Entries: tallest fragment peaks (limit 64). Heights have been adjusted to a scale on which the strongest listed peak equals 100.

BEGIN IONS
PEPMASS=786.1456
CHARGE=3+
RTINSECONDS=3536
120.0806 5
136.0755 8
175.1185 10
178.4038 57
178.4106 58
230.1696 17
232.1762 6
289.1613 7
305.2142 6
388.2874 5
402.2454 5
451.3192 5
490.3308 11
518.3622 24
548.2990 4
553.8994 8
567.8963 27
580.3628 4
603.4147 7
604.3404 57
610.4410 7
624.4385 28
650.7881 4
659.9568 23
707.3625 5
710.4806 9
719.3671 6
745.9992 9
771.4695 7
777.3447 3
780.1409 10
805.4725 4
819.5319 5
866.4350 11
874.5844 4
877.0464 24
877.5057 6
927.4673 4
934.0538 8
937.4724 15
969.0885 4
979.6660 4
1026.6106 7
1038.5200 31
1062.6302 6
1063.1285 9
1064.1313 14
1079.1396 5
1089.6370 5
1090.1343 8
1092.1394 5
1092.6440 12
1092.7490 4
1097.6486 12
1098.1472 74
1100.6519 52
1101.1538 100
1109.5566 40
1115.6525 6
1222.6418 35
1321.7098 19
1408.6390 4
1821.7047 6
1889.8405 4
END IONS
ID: GK(+304.21)LK(+304.21)VLATAFDTTLGGR
Est. probability: 99%
Chemical formula: C94[13C]14H184N24[15N]4O29
Intensity explained: 45%
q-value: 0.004
Taxon: Homo sapiens
Measured neutral mass: 2355.415 Da
Order not fixed by the main ion series: G1-K2
Ions assigned:
imm(F) 120.0806
y(1)+ 175.1185
y(3)+ 289.1613
whole tag 305.2142
y(4)+ 402.2454
b(2)+ 490.3308
b(4)++ 518.3622
b(5)++ 567.8963
b(3)+ 603.4147
y(6)+ 604.3404
b(6)++ 624.4385
b(7)++ 659.9568
b(8)++ 710.4806
y(7)+ 719.3671
b(9)++ 745.9992
p-H2O+++ 780.1409
b(10)++ 819.5319
y(8)+ 866.4350
b(11)++ 877.0464
y(14)++ 877.5057
y(15)++ 934.0538
y(9)+ 937.4724
b(13)-H2O++ 969.0885
y(10)+ 1038.5200
y(11)+ 1109.5566
y(12)+ 1222.6418
y(13)+ 1321.7098

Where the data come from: Source organism: Homo sapiens. Cells lysed in 8 M urea/EPPS, reduced (TCEP), alkylated (iodoacetamide), methanol-chloroform precipitated, trypsin digested, TMT labelled and fractionated; analysed on Orbitrap Fusion Lumos. The digesting enzyme was trypsin. These are HCD spectra acquired on Orbitrap Fusion Lumos.